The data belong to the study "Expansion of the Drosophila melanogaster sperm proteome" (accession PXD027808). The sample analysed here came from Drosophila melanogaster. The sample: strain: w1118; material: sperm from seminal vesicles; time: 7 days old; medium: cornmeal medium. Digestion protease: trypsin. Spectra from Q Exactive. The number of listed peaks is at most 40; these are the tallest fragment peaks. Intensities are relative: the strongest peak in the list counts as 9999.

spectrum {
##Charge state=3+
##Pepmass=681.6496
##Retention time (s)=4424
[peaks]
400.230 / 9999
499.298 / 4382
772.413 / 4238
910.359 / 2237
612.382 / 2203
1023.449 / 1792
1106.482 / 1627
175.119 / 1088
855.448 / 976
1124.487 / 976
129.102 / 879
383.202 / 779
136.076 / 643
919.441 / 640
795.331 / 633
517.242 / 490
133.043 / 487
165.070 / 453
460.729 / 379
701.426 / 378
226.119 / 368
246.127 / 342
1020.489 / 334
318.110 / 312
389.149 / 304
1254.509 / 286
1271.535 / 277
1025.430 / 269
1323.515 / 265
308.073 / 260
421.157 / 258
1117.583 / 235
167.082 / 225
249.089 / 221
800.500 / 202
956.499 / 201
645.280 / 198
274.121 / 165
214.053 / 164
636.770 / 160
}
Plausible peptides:
#1 KC(cam)DLYDDLTM(ox)C(cam)IVPQR (very strong)
Mods: carbamidomethylation on C2, oxidation on M10 and carbamidomethylation on C11 | Elemental formula: C85H139N23O29S3 | Error: -0.1 ppm | Bond coverage: 10 of 15 | Protein's organism: Drosophila melanogaster | Observed mass: 2041.927 Da | Residues the ladder does not order: K1-L4, Y5-D6, P14-Q15
Matched peaks: y1 (175.119) | y3 (400.230) | y4 (499.298) | y5 (612.382) | y6 (772.413) | y7 (919.441) | y8 (1020.489) | b4 (517.242) | b6 (795.331) | b7 (910.359) | b8 (1023.449) | b9 (1124.487) | b10 (1271.535) | y3-NH3 (383.202) | y7-CH4SO (855.448) | y8-CH4SO (956.499) | b9-H2O (1106.482) | b10-NH3 (1254.509) | PQ internal (226.119) | C(cam)I-CO internal (246.127) | TM(ox) internal (249.089) | C(cam)I internal (274.121) | M(ox)C(cam) internal (308.073) | C(cam)DL internal (389.149) | M(ox)C(cam)I internal (421.157) | imm(C(cam)) (133.043) | imm(Y) (136.076)